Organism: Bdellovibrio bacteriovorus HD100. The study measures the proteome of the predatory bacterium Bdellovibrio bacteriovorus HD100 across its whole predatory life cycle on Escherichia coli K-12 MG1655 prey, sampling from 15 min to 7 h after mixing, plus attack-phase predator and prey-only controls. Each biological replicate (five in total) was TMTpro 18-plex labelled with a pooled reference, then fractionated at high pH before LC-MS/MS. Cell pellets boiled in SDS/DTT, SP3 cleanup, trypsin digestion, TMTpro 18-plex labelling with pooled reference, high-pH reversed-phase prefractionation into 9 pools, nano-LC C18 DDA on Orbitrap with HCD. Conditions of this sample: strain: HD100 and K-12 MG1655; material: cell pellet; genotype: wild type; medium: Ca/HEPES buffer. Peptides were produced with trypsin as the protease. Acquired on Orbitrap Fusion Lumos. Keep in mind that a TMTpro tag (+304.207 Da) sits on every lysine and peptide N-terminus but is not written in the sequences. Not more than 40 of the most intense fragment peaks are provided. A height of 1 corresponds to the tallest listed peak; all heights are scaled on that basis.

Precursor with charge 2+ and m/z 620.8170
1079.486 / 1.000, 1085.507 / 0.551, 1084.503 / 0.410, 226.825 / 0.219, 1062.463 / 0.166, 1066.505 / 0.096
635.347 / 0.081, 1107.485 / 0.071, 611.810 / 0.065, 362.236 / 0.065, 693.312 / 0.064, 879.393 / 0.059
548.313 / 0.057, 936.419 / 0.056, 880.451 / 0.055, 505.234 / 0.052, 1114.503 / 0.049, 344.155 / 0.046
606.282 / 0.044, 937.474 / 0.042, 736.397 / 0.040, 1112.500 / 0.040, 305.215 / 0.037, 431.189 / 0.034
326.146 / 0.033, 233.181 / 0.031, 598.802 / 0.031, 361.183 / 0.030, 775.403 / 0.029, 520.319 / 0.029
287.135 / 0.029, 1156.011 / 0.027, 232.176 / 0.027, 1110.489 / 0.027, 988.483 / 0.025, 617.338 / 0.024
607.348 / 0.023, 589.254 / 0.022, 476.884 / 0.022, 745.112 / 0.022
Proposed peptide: GWSTGSGER [0.99]
Modified residues: only the fixed ones; Monoisotopic mass: 1239.6169 Da; Precursor mass error: +2.1 ppm; Share of listed intensity explained: 27%; Cleavages seen: 7 of 8; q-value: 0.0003; Protein: DNA repair protein RadA (radA, Q6MJQ7); Residues the ladder does not order: G5-S6
Fragment annotation: y2-17 at 287.135, tag ion at 305.215, y3-17 at 344.155, y3 at 361.183, b1 at 362.236, y4-17 at 431.189, y5 at 505.234, a2 at 520.319, b2 at 548.313, y6-17 at 589.254, y6 at 606.282, a3 at 607.348, parent-18^2 at 611.810, b3-18 at 617.338, b3 at 635.347, y7 at 693.312, b4 at 736.397, b5-18 at 775.403, y8 at 879.393, b6 at 880.451, b7 at 937.474, b8 at 1066.505